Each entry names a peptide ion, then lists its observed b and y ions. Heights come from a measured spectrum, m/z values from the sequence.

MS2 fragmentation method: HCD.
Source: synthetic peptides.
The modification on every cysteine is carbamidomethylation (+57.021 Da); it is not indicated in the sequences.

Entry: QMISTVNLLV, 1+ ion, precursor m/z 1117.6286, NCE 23
    (660.339, 24) = b6
    (774.381, 29) = b7
    (887.466, 100) = b8
    (1000.550, 83) = b9

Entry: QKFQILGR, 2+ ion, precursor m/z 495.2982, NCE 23
    (175.119, 7) = y1
    (232.140, 22) = y2
    (257.161, 5) = b2
    (345.224, 40) = y3
    (367.221, 3) = y6 2+
    (404.229, 10) = b3
    (431.269, 13) = y7 2+
    (458.309, 28) = y4
    (586.367, 32) = y5
    (733.436, 100) = y6
    (758.456, 3) = b6

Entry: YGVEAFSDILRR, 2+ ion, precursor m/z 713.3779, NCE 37
    (175.119, 100) = y1
    (221.092, 95) = b2
    (320.160, 35) = b3
    (331.220, 4) = y2
    (380.227, 4) = y6 2+
    (444.304, 5) = y3
    (449.203, 18) = b4
    (453.761, 10) = y7 2+
    (489.280, 52) = y8 2+
    (520.240, 9) = b5
    (553.801, 19) = y9 2+
    (557.388, 48) = y4
    (603.336, 26) = y10 2+
    (631.846, 30) = y11 2+
    (667.309, 2) = b6
    (672.415, 6) = y5
    (759.447, 14) = y6
    (869.368, 5) = b8
    (906.516, 14) = y7
    (977.553, 11) = y8
    (1106.595, 13) = y9
    (1251.637, 11) = b11

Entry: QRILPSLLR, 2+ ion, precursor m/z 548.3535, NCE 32
    (175.119, 100) = y1
    (285.167, 28) = b2
    (288.203, 5) = y2
    (293.190, 8) = y5 2+
    (304.698, 2) = b5 2+
    (348.214, 3) = b6 2+
    (349.732, 2) = y6 2+
    (398.251, 6) = b3
    (401.287, 3) = y3
    (404.756, 7) = b7 2+
    (461.298, 4) = b8 2+
    (484.324, 8) = y8 2+
    (488.319, 6) = y4
    (511.335, 23) = b4
    (585.372, 85) = y5
    (608.388, 1) = b5
    (695.420, 19) = b6
    (698.456, 30) = y6
    (808.504, 45) = b7
    (811.540, 57) = y7
    (921.588, 37) = b8

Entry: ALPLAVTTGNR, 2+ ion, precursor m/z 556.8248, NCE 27
    (185.128, 5) = b2
    (282.181, 9) = b3
    (346.183, 2) = y3
    (447.231, 3) = y4
    (464.764, 100) = y9 2+
    (466.302, 3) = b5
    (548.279, 13) = y5
    (565.371, 1) = b6
    (647.347, 11) = y6
    (718.384, 22) = y7
    (831.468, 5) = y8
    (928.521, 12) = y9

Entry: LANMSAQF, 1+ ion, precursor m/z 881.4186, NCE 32
    (185.128, 47) = b2
    (294.145, 32) = y2
    (517.244, 100) = b5
    (583.254, 20) = y5
    (588.281, 50) = b6
    (716.340, 22) = b7

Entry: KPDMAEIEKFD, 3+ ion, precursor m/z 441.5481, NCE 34
    (134.045, 24) = y1
    (226.155, 24) = b2
    (281.113, 24) = y2
    (326.171, 13) = y5 2+
    (341.182, 58) = b3
    (409.208, 60) = y3
    (472.222, 76) = b4
    (538.251, 69) = y4
    (543.260, 100) = b5
    (651.335, 20) = y5
    (672.302, 84) = b6
    (780.377, 4) = y6
    (785.386, 4) = b7

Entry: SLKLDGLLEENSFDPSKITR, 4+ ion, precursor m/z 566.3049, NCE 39
    (175.119, 15) = y1
    (201.123, 7) = b2
    (276.167, 12) = y2
    (329.218, 2) = b3
    (351.219, 30) = y6 2+
    (389.251, 11) = y3
    (408.732, 7) = y7 2+
    (442.302, 3) = b4
    (482.267, 5) = y8 2+
    (517.346, 7) = y4
    (525.783, 10) = y9 2+
    (557.329, 3) = b5
    (582.804, 8) = y10 2+
    (604.378, 13) = y5
    (614.351, 16) = b6
    (647.325, 5) = y11 2+
    (701.430, 100) = y6
    (711.847, 2) = y12 2+
    (727.435, 27) = b7
    (816.457, 18) = y7
    (840.519, 4) = b8
    (963.526, 7) = y8
    (1050.558, 5) = y9
    (1164.601, 4) = y10

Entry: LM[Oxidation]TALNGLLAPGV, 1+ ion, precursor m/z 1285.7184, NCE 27
    (272.160, 21) = y3
    (433.212, 53) = b4
    (660.339, 23) = b6
    (717.360, 24) = b7
    (830.444, 61) = b8
    (943.528, 38) = b9
    (1014.565, 100) = b10

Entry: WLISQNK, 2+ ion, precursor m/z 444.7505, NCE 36
    (147.113, 16) = y1
    (261.156, 89) = y2
    (300.171, 17) = b2
    (389.214, 16) = y3
    (476.246, 100) = y4
    (589.330, 63) = y5
    (702.414, 34) = y6

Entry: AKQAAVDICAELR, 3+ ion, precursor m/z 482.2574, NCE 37
    (175.119, 43) = y1
    (200.139, 15) = b2
    (209.126, 2) = y3 2+
    (288.203, 55) = y2
    (324.660, 8) = y5 2+
    (328.198, 12) = b3
    (399.235, 18) = b4
    (417.246, 23) = y3
    (470.272, 24) = b5
    (488.283, 66) = y4
    (569.341, 12) = b6
    (648.313, 100) = y5
    (684.367, 31) = b7
    (761.397, 16) = y6
    (797.452, 3) = b8
    (876.424, 18) = y7

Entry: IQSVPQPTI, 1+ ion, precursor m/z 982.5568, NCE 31
    (233.150, 6) = y2
    (242.150, 13) = b2
    (329.182, 12) = b3
    (330.202, 100) = y3
    (428.250, 4) = b4
    (458.261, 3) = y4
    (555.314, 40) = y5
    (653.362, 1) = b6
    (654.382, 2) = y6

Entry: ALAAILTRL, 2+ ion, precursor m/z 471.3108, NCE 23
    (132.102, 4) = y1
    (185.128, 50) = b2
    (256.166, 37) = b3
    (288.203, 3) = y2
    (308.213, 5) = y5 2+
    (327.203, 30) = b4
    (379.250, 6) = y7 2+
    (389.251, 16) = y3
    (405.763, 4) = b8 2+
    (435.792, 3) = y8 2+
    (440.287, 13) = b5
    (502.335, 55) = y4
    (553.371, 3) = b6
    (615.419, 49) = y5
    (686.456, 45) = y6
    (757.493, 100) = y7
    (810.520, 2) = b8